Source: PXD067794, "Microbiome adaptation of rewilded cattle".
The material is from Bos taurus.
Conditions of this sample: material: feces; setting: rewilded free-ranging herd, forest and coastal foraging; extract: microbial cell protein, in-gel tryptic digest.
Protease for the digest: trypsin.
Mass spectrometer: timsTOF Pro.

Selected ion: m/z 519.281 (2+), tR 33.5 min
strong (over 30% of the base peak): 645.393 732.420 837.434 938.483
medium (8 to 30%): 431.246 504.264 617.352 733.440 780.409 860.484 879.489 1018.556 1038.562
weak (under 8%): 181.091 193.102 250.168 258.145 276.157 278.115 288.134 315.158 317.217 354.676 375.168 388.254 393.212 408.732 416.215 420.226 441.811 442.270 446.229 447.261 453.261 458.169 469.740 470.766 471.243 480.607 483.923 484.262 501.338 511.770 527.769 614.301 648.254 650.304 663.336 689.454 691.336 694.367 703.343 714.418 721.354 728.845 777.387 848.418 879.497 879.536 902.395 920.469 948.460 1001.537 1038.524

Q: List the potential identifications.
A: VTGYLDLEK (very high, 99%)

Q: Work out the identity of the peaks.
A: 258.15 b3 | 276.16 y2 | 469.74 y8^2 | 471.24 int. LDLE | 504.26 y4 | 617.35 y5 | 780.41 y6 | 837.43 y7 | 920.47 y8-H2O | 938.48 y8

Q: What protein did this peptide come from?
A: ATP binding cassette subfamily C member 4 (LOC100847574, A0AAA9SMB4), residues 894 to 902.

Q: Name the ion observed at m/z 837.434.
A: m/z 837.434 corresponds to y7, i.e. the last 7 residues (GYLDLEK), charge 1+.